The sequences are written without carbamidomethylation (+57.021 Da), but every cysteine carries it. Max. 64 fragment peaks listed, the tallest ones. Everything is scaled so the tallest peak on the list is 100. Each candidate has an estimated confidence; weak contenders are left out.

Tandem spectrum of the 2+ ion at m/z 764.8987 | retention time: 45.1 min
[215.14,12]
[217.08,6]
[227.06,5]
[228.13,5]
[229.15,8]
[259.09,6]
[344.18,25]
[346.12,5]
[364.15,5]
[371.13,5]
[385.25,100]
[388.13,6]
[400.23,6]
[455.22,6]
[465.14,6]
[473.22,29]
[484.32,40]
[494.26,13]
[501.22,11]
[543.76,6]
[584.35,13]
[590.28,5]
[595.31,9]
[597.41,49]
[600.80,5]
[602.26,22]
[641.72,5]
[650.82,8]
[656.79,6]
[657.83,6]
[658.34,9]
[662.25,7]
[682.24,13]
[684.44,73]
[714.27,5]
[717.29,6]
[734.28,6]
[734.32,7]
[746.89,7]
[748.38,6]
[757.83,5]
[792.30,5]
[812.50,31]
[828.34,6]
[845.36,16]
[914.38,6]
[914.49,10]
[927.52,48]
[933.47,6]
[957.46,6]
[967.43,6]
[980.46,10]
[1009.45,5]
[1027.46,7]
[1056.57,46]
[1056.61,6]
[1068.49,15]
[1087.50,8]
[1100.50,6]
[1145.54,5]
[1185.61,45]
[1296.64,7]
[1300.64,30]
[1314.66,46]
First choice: TLEEEDQSIVRPL
Reliability: 99%
Chemical formula: C65H109N17O25; Calculated monoisotopic mass: 1527.7781 Da; Precursor mass error: +3.1 ppm; Backbone bonds with an ion: 10 of 12; Source protein: Nestin (NES, P48681); Residues: 724-736; Precursor neutral mass: 1527.783 Da; Peptide ends: one end was not made by the enzyme; Order not fixed by the main ion series: T1-L2, P12-L13
Fragment ions:
m/z 229.15: y2
m/z 385.25: y3
m/z 484.32: y4
m/z 597.41: y5
m/z 684.44: y6
m/z 812.50: y7
m/z 927.52: y8
m/z 1056.57: y9
m/z 1185.61: y10
m/z 1314.66: y11
m/z 657.83: y11^2
m/z 215.14: b2
m/z 344.18: b3
m/z 473.22: b4
m/z 602.26: b5
m/z 717.29: b6
m/z 845.36: b7
m/z 1300.64: b11
m/z 650.82: b11^2
m/z 1296.64: y11-H2O
m/z 455.22: b4-H2O
m/z 914.38: b8-H2O
m/z 1027.46: b9-H2O
m/z 388.13: int. EEE
m/z 501.22: int. LEEE

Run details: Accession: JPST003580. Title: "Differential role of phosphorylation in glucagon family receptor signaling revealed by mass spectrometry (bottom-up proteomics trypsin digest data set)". Organism: Homo sapiens. Sample conditions: strain: FreeStyle 293-F; material: cells; treatment: vehicle (DMSO); time: 10 min. Protease used: trypsin.